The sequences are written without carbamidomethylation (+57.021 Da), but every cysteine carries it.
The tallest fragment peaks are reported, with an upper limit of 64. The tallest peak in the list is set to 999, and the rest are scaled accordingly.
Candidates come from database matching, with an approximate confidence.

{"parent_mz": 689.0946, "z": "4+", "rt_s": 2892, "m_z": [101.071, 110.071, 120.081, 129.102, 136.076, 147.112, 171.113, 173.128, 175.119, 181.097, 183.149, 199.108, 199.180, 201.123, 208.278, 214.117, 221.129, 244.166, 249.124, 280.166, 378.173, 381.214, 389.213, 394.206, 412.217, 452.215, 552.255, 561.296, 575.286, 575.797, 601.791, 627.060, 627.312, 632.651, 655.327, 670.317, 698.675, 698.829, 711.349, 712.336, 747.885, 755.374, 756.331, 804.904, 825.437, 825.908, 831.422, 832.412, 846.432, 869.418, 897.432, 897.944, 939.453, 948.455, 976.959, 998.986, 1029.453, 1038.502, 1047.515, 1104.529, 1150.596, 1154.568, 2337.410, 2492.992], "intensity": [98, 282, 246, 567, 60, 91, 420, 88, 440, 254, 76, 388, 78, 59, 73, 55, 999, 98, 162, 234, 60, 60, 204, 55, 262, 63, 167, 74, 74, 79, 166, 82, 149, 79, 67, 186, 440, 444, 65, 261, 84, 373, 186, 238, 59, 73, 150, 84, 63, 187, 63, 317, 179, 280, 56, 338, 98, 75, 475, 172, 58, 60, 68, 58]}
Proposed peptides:
1. TFPTVNPTTGEVIGHVAEGDRADVDR (confidence 0.99)
PTMs: none; Molecular formula: C117H185N35O42; Calculated mass: 2752.3416 Da; Mass error: +2.8 ppm; Intensity explained: 72%; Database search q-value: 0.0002; Source protein: Aldehyde dehydrogenase X, mitochondrial (ALDH1B1, P30837); Order not fixed by the main ion series: T1-F2, P3-V5, A17-E18, G19-R21, A22-D23, V24-D25
Labelled peaks: 175.119 = y1, 389.213 = y3, 575.286 = y5, 452.215 = y8(2+), 552.255 = y10(2+), 601.791 = y11(2+), 670.317 = y12(2+), 698.829 = y13(2+), 755.374 = y14(2+), 804.904 = y15(2+), 869.418 = y16(2+), 897.944 = y17(2+), 948.455 = y18(2+), 632.651 = y18(3+), 998.986 = y19(2+), 1047.515 = y20(2+), 698.675 = y20(3+), 1104.529 = y21(2+), 627.060 = y24(4+), 249.124 = b2, 939.453 = y18-18(2+), 1038.502 = y20-18(2+), 221.129 = a2, 171.113 = int IG, 173.128 = int TV-28, 181.097 = int PT-18, 199.108 = int PT, 201.123 = int TV, 214.117 = int VN, 412.217 = int PTVN, 110.071 = immonium H, 120.081 = immonium F, 627.312 = y24(4+)+i
Likely also present: HFIEQGINVCLCQSYAK (3+), giving 147.112 = y1, 381.214 = y3, 712.336 = b6, 756.331 = y6, 1029.453 = y8

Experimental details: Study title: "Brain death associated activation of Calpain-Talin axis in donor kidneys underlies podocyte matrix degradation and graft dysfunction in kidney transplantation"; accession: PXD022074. Biological source: Homo sapiens. Sample details: run type: fraction series; material: kidney cortex biopsy, pooled; fraction: gel slice 15. Proteolysis: trypsin. Recorded on Q Exactive HF.